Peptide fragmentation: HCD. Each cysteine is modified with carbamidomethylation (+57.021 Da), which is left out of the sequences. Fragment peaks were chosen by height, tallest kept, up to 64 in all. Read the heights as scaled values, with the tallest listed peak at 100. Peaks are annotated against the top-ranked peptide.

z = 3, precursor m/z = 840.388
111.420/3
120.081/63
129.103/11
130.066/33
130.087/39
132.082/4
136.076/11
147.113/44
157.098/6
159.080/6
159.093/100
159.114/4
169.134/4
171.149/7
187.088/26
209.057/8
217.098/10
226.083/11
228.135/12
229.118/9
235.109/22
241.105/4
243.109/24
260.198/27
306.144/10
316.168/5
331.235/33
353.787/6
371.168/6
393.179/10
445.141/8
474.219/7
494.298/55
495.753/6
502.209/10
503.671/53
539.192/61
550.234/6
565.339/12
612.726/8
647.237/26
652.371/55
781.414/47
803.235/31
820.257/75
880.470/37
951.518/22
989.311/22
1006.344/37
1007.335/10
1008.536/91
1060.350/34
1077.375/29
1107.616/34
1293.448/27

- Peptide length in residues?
  Residue count: 23.

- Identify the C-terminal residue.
  K = lysine.

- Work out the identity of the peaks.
  y1+	147.113
y2+	260.198
y3+	331.235
y4+	494.298
y5+	565.339
y6+	652.371
y7+	781.414
y8+	880.470
y9+	951.518
y10+	1008.536
y11+	1107.616
y1-H2O+	129.103
y1-NH3+	130.087
int(VG)	157.098
int(FS-H2O)	217.098
int(VGA)	228.135
int(VE)	229.118
int(FS)	235.109
int(AFS)	306.144
int(SAYA)	393.179
immonium F	120.081
immonium Y	136.076
immonium W	159.093

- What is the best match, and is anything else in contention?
  QQMCGGCWAFSVVGAVESAYAIK (90%)

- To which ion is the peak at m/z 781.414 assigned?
  The identity of the m/z 781.414 peak is y7+: the last 7 residues (ESAYAIK), charge 1+.

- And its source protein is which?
  Cathepsin O (CTSO, P43234), residues 126 to 148.

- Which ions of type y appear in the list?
  y1, y2, y3, y4, y5, y6, y7, y8, y9, y10 and y11.

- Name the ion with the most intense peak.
  It is immonium W at m/z 159.093: the immonium ion of tryptophan.